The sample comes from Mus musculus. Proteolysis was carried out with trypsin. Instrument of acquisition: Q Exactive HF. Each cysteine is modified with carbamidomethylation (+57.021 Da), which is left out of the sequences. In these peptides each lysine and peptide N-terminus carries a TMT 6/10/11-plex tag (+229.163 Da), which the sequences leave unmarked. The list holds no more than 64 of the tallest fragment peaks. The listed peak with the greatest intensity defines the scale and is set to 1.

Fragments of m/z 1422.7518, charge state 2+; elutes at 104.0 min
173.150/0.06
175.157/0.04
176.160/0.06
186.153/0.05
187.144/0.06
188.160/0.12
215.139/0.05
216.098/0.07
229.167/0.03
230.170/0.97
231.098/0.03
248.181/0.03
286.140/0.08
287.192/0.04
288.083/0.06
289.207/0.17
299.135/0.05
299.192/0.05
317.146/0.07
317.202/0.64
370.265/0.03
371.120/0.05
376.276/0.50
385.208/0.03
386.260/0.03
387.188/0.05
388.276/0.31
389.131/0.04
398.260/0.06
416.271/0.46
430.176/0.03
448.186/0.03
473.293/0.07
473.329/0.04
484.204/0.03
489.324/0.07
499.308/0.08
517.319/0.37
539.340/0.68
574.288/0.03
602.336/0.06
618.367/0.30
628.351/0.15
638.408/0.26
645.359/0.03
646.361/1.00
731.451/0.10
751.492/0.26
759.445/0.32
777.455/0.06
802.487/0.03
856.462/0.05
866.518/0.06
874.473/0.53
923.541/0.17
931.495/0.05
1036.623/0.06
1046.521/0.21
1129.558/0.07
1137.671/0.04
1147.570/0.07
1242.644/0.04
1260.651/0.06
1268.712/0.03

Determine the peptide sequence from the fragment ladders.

The precursor at m/z 1422.7518, charge 2+, has a neutral mass of 2843.489 Da.

y-ion ladder, read starting at the C-terminus, from H2O plus a proton (19.018):
y1 376.276: +357.258 = K(+229.16)
y2 539.340: +163.064 = Y
y3 638.408: +99.068 = V
y4 751.492: +113.084 = L/I
y5 866.518: +115.026 = D
y6 923.541: +57.023 = G
y7 1036.623: +113.082 = L/I
y8 1137.671: +101.048 = T
y9 1268.712: +131.041 = M
From the final y ion to the full peptide (MH+): 1575.78 = an unresolved gap

The b ions, taken from the N-terminus, build up from a proton (1.007):
b1 317.202: +316.195 = S with the terminal +229.16
b2 416.271: +99.069 = V
b3 517.319: +101.048 = T
b4 646.361: +129.042 = E
b5 759.445: +113.084 = L/I
b6 874.473: +115.028 = perhaps D
b7 931.495: +57.022 = G
b8 1046.521: +115.026 = D
b9 1147.570: +101.049 = T
b10 1260.651: +113.081 = L/I

The complement of y 1268.712 lies 316.14 from b 1260.651: a gap that fits C(+57.02) + R (order open)

Together the steps give SVTEL<gap 115.028>GDTL<gap 316.14>MTLGDLVYK, with each open stretch written as its mass. Read L as L or I.

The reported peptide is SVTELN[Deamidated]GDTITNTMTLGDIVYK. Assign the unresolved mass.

115.028 Da is N[Deamidated], whose residues add up to 115.027.
316.14 Da is TNT, whose residues add up to 316.138.
Peptide mass: 2843.488 Da (calculated).

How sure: 99%
Fragment ions:
| m/z | ion |
|---|---|
| 646.361 | b4+ |
| 230.170 | whole tag |
| 539.340 | y2+ |
| 317.202 | b1+ |
| 874.473 | b6+ |
| 376.276 | y1+ |
| 416.271 | b2+ |
| 517.319 | b3+ |
| 759.445 | b5+ |
| 388.276 | a2+ |
| 618.367 | a4+ |
| 638.408 | y3+ |
| 751.492 | y4+ |
| 1046.521 | b8+ |
| 289.207 | a1+ |
| 923.541 | y6+ |
| 628.351 | b4-H2O+ |
| 731.451 | a5+ |
| 499.308 | b3-H2O+ |
| 286.140 | int. LN[Deamidated]G |
| 489.324 | a3+ |
| 1147.570 | b9+ |
| 216.098 | int. TN |
| 1129.558 | b9-H2O+ |
| 317.146 | int. TNT |
| 187.144 | int. TI-CO |
| 1260.651 | b10+ |
| 1036.623 | y7+ |
| 398.260 | b2-H2O+ |
| 866.518 | y5+ |
| 288.083 | int. N[Deamidated]GD |
| 931.495 | b7+ |
| 387.188 | int. GDTI |
| 215.139 | int. TI |
| 299.135 | int. TNT-H2O |
| 856.462 | b6-H2O+ |
| 1137.671 | y8+ |
| 1242.644 | b10-H2O+ |
| 389.131 | int. N[Deamidated]GDT |
| 231.098 | int. TE |
| 1268.712 | y9+ |
| 385.208 | int. GDIV |
| 448.186 | int. TNTM |